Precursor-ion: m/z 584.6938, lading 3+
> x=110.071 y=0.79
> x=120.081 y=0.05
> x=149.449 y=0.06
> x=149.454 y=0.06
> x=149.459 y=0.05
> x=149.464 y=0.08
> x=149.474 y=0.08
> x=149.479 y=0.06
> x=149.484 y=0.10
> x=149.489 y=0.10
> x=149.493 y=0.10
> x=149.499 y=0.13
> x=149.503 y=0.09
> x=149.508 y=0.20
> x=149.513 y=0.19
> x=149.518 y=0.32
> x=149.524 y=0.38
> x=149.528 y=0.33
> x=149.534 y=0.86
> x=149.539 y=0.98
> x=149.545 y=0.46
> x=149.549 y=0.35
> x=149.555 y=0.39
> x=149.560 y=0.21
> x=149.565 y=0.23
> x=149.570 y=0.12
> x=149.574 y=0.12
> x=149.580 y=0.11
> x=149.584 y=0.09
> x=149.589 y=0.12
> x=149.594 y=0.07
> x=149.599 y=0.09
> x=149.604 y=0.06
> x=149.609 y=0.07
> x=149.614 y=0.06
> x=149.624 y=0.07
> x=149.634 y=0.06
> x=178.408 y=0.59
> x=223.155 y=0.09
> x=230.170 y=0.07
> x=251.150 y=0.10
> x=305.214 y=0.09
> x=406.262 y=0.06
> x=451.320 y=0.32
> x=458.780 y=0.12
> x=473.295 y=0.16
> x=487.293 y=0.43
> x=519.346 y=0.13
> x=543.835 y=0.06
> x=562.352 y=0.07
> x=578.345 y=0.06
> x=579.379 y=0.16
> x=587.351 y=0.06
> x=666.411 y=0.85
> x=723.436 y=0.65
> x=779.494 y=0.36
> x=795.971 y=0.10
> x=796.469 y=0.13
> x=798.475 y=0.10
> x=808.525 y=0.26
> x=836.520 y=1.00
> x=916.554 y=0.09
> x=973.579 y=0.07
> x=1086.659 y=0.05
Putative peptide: (tmtpro)-TLFGLHLSQK(tmtpro)
Confidence: 99%
Molecular formula: C69[13C]14H136N16[15N]4O20; Monoisotopic mass: 1751.0591 Da; Bond coverage: 9 of 9; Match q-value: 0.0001; Protein's organism: Homo sapiens; Residues the ladder does not order: none
Assigned peaks:
110.071	H immonium
120.081	F immonium
305.214	cleaved tag
406.262	b1
451.320	y1
458.780	y5²⁺
487.293	b6²⁺
519.346	b2
543.835	b7²⁺
562.352	y2-NH3
578.345	b8-H2O²⁺
579.379	y2
587.351	b8²⁺
666.411	b3
723.436	b4
779.494	y4
808.525	a5
836.520	b5
916.554	y5
973.579	b6
1086.659	b7

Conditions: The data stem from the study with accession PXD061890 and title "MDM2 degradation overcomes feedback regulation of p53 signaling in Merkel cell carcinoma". The sample analysed here came from Homo sapiens. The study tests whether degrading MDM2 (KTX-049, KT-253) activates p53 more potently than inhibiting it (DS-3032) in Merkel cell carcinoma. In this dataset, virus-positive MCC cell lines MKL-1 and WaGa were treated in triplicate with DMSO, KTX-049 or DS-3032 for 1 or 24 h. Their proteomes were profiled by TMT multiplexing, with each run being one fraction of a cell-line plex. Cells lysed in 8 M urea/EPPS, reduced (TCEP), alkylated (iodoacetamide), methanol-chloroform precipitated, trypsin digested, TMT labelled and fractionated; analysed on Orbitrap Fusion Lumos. Enzyme: trypsin. MS instrument: Orbitrap Fusion Lumos | fragmentation: HCD.